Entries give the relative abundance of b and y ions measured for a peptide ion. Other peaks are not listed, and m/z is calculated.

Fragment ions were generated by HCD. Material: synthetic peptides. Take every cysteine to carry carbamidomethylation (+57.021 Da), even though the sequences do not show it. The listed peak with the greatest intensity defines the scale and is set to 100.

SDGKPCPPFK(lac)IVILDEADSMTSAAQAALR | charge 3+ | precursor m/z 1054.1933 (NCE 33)
```text
1) 175.119;26 y(1)
2) 288.203;15 y(2)
3) 359.240;10 y(3)
4) 388.183;9 b(4)
5) 430.277;23 y(4)
6) 558.336;16 y(5)
7) 629.373;45 y(6)
8) 700.410;23 y(7)
9) 787.442;52 y(8)
10) 888.490;100 y(9)
11) 1019.530;42 y(10)
12) 1106.562;43 y(11)
13) 1221.589;66 y(12)
14) 1292.626;45 y(13)
15) 1421.669;18 y(14)
16) 1536.696;31 y(15)
17) 1649.780;26 y(16)
18) 1762.864;11 y(17)
```

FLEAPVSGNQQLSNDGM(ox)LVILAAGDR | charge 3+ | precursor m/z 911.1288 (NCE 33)
```text
1) 175.119;39 y(1)
2) 245.124;2 y(5)^2
3) 261.160;49 b(2)
4) 290.146;6 y(2)
5) 347.167;21 y(3)
6) 390.202;34 b(3)
7) 418.204;33 y(4)
8) 461.239;28 b(4)
9) 489.242;59 y(5)
10) 558.292;4 b(5)
11) 602.326;65 y(6)
12) 657.361;15 b(6)
13) 715.410;100 y(7)
14) 744.393;3 b(7)
15) 814.478;58 y(8)
16) 915.457;4 b(9)
17) 927.562;33 y(9)
18) 994.497;3 y(19)^2
19) 1043.516;6 b(10)
20) 1074.598;5 y(10)
21) 1087.547;2 y(21)^2
22) 1131.619;13 y(11)
23) 1171.574;8 b(11)
24) 1171.592;8 y(23)^2
25) 1246.646;6 y(12)
26) 1284.658;6 b(12)
27) 1360.689;10 y(13)
28) 1371.690;4 b(13)
29) 1447.721;17 y(14)
30) 1560.805;7 y(15)
```

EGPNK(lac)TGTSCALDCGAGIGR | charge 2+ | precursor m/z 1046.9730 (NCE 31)
```text
1) 175.119;49 y(1)
2) 232.140;88 y(2)
3) 284.124;2 b(3)
4) 345.224;24 y(3)
5) 398.167;25 b(4)
6) 402.246;100 y(4)
7) 473.283;23 y(5)
8) 530.305;28 y(6)
9) 598.283;54 b(5)
10) 644.796;3 b(12)^2
11) 699.331;19 b(6)
12) 702.309;9 b(13)^2
13) 748.335;65 y(15)^2
14) 805.362;8 y(8)
15) 857.400;15 b(8)
16) 905.415;29 y(17)^2
17) 953.941;2 y(18)^2
18) 982.452;14 y(19)^2
19) 1906.875;10 y(18)
```

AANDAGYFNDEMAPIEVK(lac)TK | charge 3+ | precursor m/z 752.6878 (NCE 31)
```text
1) 143.081;21 b(2)
2) 147.113;66 y(1)
3) 248.160;10 y(2)
4) 257.124;11 b(3)
5) 274.176;2 y(4)^2
6) 372.151;8 b(4)
7) 443.188;8 b(5)
8) 443.766;58 y(7)^2
9) 448.277;25 y(3)
10) 479.284;23 y(8)^2
11) 500.210;7 b(6)
12) 547.345;41 y(4)
13) 609.326;18 y(10)^2
14) 663.273;12 b(7)
15) 676.388;46 y(5)
16) 789.472;26 y(6)
17) 810.342;1 b(8)
18) 886.524;100 y(7)
19) 907.438;2 y(15)^2
20) 924.385;3 b(9)
21) 942.956;2 y(16)^2
22) 957.562;22 y(8)
23) 1039.412;2 b(10)
24) 1088.602;3 y(9)
25) 1332.672;2 y(11)
```

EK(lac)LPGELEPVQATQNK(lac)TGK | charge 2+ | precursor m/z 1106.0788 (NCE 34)
```text
1) 147.113;4 y(1)
2) 204.134;10 y(2)
3) 305.182;16 y(3)
4) 330.166;70 b(2)
5) 443.250;29 b(3)
6) 505.298;9 y(4)
7) 619.341;16 y(5)
8) 622.336;3 y(11)^2
9) 726.367;5 b(6)
10) 747.400;9 y(6)
11) 839.451;3 b(7)
12) 848.447;24 y(7)
13) 884.957;12 y(16)^2
14) 919.484;28 y(8)
15) 941.499;4 y(17)^2
16) 968.494;3 b(8)
17) 1047.543;20 y(9)
18) 1146.611;6 y(10)
19) 1243.664;100 y(11)
20) 1372.707;19 y(12)
21) 1485.791;11 y(13)
22) 1671.855;3 y(15)
23) 1768.908;31 y(16)
```

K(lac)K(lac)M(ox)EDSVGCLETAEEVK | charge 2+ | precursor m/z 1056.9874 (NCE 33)
```text
1) 147.113;16 y(1)
2) 246.181;28 y(2)
3) 375.224;12 y(3)
4) 401.239;100 b(2)
5) 504.266;27 y(4)
6) 548.275;32 b(3)
7) 575.304;29 y(5)
8) 676.351;46 y(6)
9) 677.317;8 b(4)
10) 792.344;12 b(5)
11) 805.394;22 y(7)
12) 879.376;7 b(6)
13) 918.478;15 y(8)
14) 978.445;4 b(7)
15) 1035.466;3 b(8)
16) 1135.530;12 y(10)
```

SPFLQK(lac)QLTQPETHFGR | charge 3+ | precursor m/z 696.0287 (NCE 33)
```text
1) 175.119;16 y(1)
2) 185.092;16 b(2)
3) 232.140;7 y(2)
4) 258.638;3 y(4)^2
5) 309.161;4 y(5)^2
6) 332.160;21 b(3)
7) 379.209;9 y(3)
8) 387.213;7 b(6)^2
9) 422.209;21 y(7)^2
10) 445.245;10 b(4)
11) 451.243;3 b(7)^2
12) 507.785;2 b(8)^2
13) 516.268;10 y(4)
14) 558.308;2 b(9)^2
15) 573.303;10 b(5)
16) 617.315;22 y(5)
17) 746.358;8 y(6)
18) 773.419;8 b(6)
19) 843.411;100 y(7)
20) 901.478;14 b(7)
21) 971.469;13 y(8)
22) 1014.562;4 b(8)
23) 1072.517;16 y(9)
24) 1185.601;6 y(10)
25) 1313.660;5 y(11)
```

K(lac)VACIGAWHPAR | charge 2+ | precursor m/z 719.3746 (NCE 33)
```text
1) 175.119;16 y(1)
2) 246.156;4 y(2)
3) 300.192;41 b(2)
4) 343.209;77 y(3)
5) 371.229;34 b(3)
6) 397.706;1 y(7)^2
7) 454.248;2 y(8)^2
8) 480.268;30 y(4)
9) 666.347;22 y(5)
10) 701.365;2 b(6)
11) 737.384;11 y(6)
12) 794.406;100 y(7)
13) 907.490;47 y(8)
```

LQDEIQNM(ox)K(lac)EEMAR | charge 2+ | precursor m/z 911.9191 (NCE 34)
```text
1) 175.119;58 y(1)
2) 242.150;100 b(2)
3) 246.156;31 y(2)
4) 357.177;72 b(3)
5) 377.197;11 y(3)
6) 486.219;72 b(4)
7) 506.239;23 y(4)
8) 599.304;9 b(5)
9) 635.282;20 y(5)
10) 669.313;6 y(10)^2
11) 835.398;32 y(6)
12) 982.433;28 y(7)
13) 1096.476;73 y(8)
14) 1224.535;97 y(9)
15) 1337.619;43 y(10)
16) 1466.661;17 y(11)
17) 1581.688;42 y(12)
```

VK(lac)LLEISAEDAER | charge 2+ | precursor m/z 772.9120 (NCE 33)
```text
1) 175.119;23 y(1)
2) 300.192;90 b(2)
3) 304.162;4 y(2)
4) 375.199;22 y(3)
5) 413.276;37 b(3)
6) 490.226;10 y(4)
7) 526.360;4 b(4)
8) 619.268;6 y(5)
9) 655.403;3 b(5)
10) 690.305;10 y(6)
11) 777.337;48 y(7)
12) 890.421;50 y(8)
13) 1019.464;64 y(9)
14) 1132.548;77 y(10)
15) 1245.632;100 y(11)
```

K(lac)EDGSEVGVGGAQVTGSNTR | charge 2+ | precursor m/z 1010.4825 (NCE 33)
```text
1) 175.119;31 y(1)
2) 330.166;9 b(2)
3) 445.193;14 b(3)
4) 534.263;14 y(5)
5) 635.311;29 y(6)
6) 862.438;10 y(8)
7) 1047.518;100 y(11)
8) 1146.586;26 y(12)
9) 1203.608;82 y(13)
10) 1302.676;32 y(14)
11) 1431.719;10 y(15)
12) 1518.751;9 y(16)
13) 1690.799;10 y(18)
```